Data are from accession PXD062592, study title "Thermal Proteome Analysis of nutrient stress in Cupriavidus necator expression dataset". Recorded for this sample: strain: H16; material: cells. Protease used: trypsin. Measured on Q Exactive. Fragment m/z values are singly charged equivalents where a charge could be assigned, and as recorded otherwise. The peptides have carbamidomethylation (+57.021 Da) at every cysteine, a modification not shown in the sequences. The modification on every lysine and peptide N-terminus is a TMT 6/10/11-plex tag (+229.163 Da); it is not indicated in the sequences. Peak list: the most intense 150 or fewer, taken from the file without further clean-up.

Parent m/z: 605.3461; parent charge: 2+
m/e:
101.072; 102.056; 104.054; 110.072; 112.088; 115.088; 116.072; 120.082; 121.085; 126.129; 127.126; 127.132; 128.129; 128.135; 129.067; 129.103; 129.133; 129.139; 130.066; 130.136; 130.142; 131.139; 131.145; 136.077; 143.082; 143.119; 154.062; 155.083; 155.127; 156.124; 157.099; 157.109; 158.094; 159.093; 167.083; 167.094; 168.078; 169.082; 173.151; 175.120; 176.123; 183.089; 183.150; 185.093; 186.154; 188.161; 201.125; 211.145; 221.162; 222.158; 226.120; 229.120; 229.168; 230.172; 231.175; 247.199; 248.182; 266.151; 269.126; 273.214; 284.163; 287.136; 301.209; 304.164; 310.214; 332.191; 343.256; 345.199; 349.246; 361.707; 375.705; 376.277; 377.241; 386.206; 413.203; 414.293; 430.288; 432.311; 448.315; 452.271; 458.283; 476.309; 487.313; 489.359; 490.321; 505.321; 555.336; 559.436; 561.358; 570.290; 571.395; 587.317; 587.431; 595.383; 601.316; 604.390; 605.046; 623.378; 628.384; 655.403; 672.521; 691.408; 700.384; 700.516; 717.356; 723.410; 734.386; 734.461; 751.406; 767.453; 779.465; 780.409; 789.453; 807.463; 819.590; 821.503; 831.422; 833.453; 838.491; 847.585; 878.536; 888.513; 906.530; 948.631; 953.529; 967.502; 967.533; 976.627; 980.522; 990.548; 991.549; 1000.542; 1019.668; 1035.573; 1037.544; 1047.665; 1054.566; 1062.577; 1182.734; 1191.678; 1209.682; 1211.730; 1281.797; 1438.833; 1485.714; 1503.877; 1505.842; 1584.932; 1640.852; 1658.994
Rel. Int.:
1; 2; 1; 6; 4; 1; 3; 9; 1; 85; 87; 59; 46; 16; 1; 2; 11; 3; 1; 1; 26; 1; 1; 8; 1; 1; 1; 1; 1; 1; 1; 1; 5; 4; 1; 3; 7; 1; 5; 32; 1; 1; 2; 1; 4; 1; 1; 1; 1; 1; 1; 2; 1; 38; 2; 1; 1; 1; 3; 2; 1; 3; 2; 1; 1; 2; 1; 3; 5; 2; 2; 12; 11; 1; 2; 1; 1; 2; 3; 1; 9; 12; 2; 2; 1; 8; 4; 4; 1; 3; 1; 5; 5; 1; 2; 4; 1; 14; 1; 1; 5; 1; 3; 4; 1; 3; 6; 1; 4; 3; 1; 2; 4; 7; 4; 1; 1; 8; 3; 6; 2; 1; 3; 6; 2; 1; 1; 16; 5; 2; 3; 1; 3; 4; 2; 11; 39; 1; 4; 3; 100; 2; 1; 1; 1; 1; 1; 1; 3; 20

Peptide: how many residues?
8 amino acid residues.

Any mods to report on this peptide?
No, none to report.

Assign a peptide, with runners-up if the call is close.
FVFPSVER (prob. 0.99)

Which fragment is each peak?
175.120 is y1; 304.164 is y2; 587.317 is y5; 734.386 is y6; 833.453 is y7; 377.241 is b1; 476.309 is b2; 623.378 is b3; 807.463 is b5; 906.530 is b6; 1035.573 is b7; 157.109 is y1-H2O; 158.094 is y1-NH3; 287.136 is y2-NH3; 386.206 is y3-NH3; 570.290 is y5-NH3; 717.356 is y6-NH3; 789.453 is b5-H2O; 888.513 is b6-H2O; 349.246 is a1; 448.315 is a2; 595.383 is a3; 779.465 is a5; 878.536 is a6; 1209.682 is precursor; 266.151 is int. PSV-H2O; 284.163 is int. PSV; 413.203 is int. PSVE; 102.056 is Imm-E; 112.088 is Imm-R-NH3; 120.082 is Imm-F; 230.172 is tag ion; 126.129 is tag reporter; 127.126 is tag reporter; 127.132 is tag reporter; 128.129 is tag reporter; 128.135 is tag reporter; 129.133 is tag reporter; 129.139 is tag reporter; 130.136 is tag reporter; 130.142 is tag reporter; 131.139 is tag reporter; 131.145 is tag reporter; 121.085 is Imm-F iso1; 176.123 is y1 iso1; 231.175 is tag ion iso1

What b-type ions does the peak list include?
b1, b2, b3, b5, b6 and b7.

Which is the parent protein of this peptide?
Phosphopantetheine adenylyltransferase (coaD, Q0KEQ3), residues 144 to 151.